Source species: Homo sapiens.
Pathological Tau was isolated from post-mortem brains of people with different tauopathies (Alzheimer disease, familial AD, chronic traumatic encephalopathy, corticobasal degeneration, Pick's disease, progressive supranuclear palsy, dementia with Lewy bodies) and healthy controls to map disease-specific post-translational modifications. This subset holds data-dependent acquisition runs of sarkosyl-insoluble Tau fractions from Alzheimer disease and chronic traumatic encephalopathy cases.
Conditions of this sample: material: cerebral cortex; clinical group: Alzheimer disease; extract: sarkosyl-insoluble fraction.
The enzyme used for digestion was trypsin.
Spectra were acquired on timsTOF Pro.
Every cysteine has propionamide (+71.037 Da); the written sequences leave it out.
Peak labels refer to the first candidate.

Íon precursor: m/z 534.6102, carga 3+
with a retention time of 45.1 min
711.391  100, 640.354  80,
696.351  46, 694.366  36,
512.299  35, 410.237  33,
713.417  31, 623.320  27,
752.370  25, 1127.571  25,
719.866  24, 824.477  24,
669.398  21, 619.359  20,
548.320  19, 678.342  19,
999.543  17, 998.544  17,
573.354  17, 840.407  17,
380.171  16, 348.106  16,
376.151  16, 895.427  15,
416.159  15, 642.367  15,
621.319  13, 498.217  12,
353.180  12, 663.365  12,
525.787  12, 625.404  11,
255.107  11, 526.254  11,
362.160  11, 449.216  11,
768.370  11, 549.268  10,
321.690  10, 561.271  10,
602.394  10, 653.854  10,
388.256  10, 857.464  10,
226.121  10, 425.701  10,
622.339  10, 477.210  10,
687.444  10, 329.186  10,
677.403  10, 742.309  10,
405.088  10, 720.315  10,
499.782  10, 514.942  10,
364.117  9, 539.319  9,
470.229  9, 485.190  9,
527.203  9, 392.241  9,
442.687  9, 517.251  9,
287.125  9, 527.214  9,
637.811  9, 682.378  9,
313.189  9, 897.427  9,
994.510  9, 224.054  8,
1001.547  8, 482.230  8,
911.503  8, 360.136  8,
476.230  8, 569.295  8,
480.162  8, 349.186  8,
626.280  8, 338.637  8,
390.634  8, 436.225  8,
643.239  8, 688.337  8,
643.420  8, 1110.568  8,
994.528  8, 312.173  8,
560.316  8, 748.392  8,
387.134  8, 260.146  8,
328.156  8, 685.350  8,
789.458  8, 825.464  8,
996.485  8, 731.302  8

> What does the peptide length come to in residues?
A total of 14 residues.

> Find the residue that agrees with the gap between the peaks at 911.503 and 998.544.
The spacing comes out at 87.041. That corresponds to serine (S), residue mass 87.032.

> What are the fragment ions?
312.173 (y2), 512.299 (y4), 640.354 (y5), 711.391 (y6), 824.477 (y7), 911.503 (y8), 998.544 (y9), 499.782 (y9²⁺), 1127.571 (y10), 637.811 (y11²⁺), 694.366 (y12²⁺), 622.339 (y5-H2O), 623.320 (y5-NH3), 1110.568 (y10-NH3), 685.350 (y12-H2O²⁺), 313.189 (int. IAQ), 364.117 (int. M[Oxidation]ES), 999.543 (y9 M+1)

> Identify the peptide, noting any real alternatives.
{"VDLM[Oxidation]ESSIAQSIHR": "99%"}

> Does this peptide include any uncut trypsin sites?
No site was missed.